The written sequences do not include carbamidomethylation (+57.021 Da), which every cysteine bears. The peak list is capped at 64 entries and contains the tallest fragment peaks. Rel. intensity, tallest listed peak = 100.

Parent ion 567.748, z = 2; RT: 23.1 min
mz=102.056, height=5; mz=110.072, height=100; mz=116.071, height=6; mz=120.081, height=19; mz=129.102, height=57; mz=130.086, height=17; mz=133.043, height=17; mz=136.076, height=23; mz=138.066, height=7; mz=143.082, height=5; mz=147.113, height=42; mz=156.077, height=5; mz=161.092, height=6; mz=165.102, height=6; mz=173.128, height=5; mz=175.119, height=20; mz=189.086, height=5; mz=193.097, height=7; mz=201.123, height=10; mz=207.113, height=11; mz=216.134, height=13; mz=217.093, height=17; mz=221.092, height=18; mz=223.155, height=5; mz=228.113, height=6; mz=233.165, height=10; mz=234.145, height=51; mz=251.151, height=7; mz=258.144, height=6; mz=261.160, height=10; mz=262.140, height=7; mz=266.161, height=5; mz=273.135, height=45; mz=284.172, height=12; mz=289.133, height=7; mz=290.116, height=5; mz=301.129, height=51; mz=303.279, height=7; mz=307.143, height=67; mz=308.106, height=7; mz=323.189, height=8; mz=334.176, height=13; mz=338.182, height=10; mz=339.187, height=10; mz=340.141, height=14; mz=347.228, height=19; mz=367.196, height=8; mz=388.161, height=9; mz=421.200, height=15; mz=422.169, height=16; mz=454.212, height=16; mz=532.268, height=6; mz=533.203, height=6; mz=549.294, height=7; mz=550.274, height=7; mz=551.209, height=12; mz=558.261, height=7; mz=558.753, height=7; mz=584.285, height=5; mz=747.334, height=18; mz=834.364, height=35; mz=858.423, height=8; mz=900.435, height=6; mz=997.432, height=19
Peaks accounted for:
  147.113 y1 +K
  262.140 y2 +D
  422.169 y3 +C
  551.209 y4 +E
  747.334 y6 +PV
  834.364 y7 +S
  997.432 y8 +Y
  301.129 b2 +HY
  388.161 b3 +S
  584.285 b5 +PV
  129.102 y1-H2O
  130.086 y1-NH3
  533.203 y4-H2O
  273.135 a2
  102.056 imm E
  110.072 imm H
  133.043 imm C(cam)
  136.076 imm Y
Sequence: HYSPVECDK (0.99)
Modifications: only the fixed ones | Chemical formula: C48H71N13O17S | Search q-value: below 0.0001 | Protein: Disks large homolog 2 (DLG2, Q15700) | Taxon: Homo sapiens | Observed mass: 1133.481 Da | Residues whose order the peaks leave open: P4-V5

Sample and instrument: Organism of origin: Homo sapiens. Experimental condition: material: brain tissue; clinical group: idiopathic Parkinson's disease. Proteolysis: trypsin. Precursors were fragmented using HCD; instrument: Q Exactive HF.